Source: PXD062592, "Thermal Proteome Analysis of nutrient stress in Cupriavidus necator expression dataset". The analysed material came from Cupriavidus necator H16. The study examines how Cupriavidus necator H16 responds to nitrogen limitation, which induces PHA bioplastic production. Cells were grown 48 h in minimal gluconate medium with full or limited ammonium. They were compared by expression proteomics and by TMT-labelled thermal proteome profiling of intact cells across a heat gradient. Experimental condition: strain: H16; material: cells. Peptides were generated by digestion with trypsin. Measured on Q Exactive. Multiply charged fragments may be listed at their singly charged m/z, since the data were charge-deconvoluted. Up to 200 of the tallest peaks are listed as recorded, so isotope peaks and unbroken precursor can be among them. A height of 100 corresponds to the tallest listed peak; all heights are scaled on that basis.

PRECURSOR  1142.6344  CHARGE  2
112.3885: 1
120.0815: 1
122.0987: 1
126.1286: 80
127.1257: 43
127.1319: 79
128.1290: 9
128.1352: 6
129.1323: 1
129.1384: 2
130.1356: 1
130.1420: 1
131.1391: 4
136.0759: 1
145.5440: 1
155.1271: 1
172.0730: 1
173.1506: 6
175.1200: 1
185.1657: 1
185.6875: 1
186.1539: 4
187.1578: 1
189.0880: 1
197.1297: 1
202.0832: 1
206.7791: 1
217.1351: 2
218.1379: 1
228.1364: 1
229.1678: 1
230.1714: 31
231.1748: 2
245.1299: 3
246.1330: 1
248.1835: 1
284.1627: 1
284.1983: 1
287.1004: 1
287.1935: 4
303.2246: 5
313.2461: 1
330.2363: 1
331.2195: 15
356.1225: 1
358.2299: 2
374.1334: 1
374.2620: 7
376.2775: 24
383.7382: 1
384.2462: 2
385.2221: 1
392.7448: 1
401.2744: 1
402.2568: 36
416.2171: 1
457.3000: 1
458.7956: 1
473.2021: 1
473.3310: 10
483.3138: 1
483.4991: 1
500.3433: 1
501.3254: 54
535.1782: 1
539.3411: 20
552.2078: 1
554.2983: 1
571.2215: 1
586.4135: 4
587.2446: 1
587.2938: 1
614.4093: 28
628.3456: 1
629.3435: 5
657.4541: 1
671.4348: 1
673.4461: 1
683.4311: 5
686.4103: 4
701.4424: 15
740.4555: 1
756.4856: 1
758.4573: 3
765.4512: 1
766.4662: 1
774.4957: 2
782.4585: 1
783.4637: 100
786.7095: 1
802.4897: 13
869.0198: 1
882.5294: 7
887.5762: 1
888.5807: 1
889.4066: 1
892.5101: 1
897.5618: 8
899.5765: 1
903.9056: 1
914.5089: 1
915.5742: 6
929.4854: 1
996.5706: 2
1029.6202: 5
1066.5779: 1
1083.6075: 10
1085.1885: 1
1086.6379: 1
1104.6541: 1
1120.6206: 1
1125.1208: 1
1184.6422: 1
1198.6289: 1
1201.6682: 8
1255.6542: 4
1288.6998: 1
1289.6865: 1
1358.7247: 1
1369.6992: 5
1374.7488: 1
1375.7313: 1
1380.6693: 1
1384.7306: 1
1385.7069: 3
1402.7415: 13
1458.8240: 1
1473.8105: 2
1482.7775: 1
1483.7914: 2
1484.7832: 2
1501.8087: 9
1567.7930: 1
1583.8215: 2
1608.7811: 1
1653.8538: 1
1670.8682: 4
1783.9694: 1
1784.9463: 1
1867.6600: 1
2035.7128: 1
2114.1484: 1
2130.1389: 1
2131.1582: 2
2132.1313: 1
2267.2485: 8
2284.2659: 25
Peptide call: [+229.1629]-TAVISTINGDSNVPFYK[+229.1629]
Est. probability: 0.99
Also possible: -
PTMs: a TMT 6/10/11-plex tag on the N-terminus and a TMT 6/10/11-plex tag on K17 | Intensity explained: 91% | Bonds covered: 16 of 16
Peaks accounted for: imm. F = 120.0815, reporter ion = 126.1286, reporter ion = 127.1257, reporter ion = 127.1319, reporter ion = 128.1290, reporter ion = 128.1352, reporter ion = 129.1323, reporter ion = 129.1384, reporter ion = 130.1356, reporter ion = 130.1420, reporter ion = 131.1391, imm. Y = 136.0759, int(NG) = 172.0730, int(ST) = 189.0880, int(VP) = 197.1297, int(SN) = 202.0832, int(PF-CO) = 217.1351, int(PF-CO) 13C = 218.1379, int(IN) = 228.1364, cleaved tag = 230.1714, cleaved tag 13C = 231.1748, int(PF) = 245.1299, int(PF) 13C = 246.1330, int(AVI) = 284.1983, int(NGD) = 287.1004, a(1) = 303.2246, b(1) = 331.2195, int(NGDS) = 374.1334, a(2) = 374.2620, y(1) = 376.2775, b(2)-H2O = 384.2462, b(2) = 402.2568, int(STIN) = 416.2171, a(3) = 473.3310, b(3)-H2O = 483.3138, b(3) = 501.3254, y(2) = 539.3411, a(4) = 586.4135, b(4) = 614.4093, a(5) = 673.4461, b(5)-H2O = 683.4311, y(3) = 686.4103, b(5) = 701.4424, y(4)-H2O = 765.4512, a(6) = 774.4957, y(4) = 783.4637, b(6) = 802.4897, y(5) = 882.5294, a(7) = 887.5762, b(7)-H2O = 897.5618, b(7) = 915.5742, y(6) = 996.5706, b(8) = 1029.6202, y(7)-NH3 = 1066.5779, y(7) = 1083.6075, b(9) = 1086.6379, b(10)-NH3 = 1184.6422, y(8) = 1198.6289, b(10) = 1201.6682, y(9) = 1255.6542, b(11) = 1288.6998, y(10) = 1369.6992, a(12) = 1374.7488, b(12)-H2O = 1384.7306, b(12)-NH3 = 1385.7069, b(12) = 1402.7415, a(13) = 1473.8105, y(11) = 1482.7775, b(13)-H2O = 1483.7914, b(13)-H2O 13C = 1484.7832, b(13) = 1501.8087, y(12) = 1583.8215, y(13) = 1670.8682, precursor = 2284.2659